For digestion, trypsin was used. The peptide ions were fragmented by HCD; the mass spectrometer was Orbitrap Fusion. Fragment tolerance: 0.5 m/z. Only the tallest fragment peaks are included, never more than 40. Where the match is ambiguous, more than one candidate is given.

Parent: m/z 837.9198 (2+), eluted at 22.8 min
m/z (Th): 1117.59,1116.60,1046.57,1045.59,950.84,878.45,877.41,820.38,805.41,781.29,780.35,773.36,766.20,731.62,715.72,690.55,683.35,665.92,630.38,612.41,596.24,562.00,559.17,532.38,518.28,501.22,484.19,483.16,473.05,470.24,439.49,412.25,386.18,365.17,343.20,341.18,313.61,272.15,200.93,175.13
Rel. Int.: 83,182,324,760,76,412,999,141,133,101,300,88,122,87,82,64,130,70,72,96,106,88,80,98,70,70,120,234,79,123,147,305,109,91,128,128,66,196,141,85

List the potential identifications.
#1 AEAAESAPAPPPAEPAAK: 0.99

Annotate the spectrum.
- 386.18: y4
- 683.35: y7
- 780.35: y8
- 877.41: y9
- 439.49: y9 2+
- 1045.59: y11
- 1116.60: y12
- 200.93: b2
- 272.15: b3
- 343.20: b4
- 559.17: b6
- 630.38: b7
- 781.29: y8 isotope
- 878.45: y9 isotope
- 1046.57: y11 isotope
- 1117.59: y12 isotope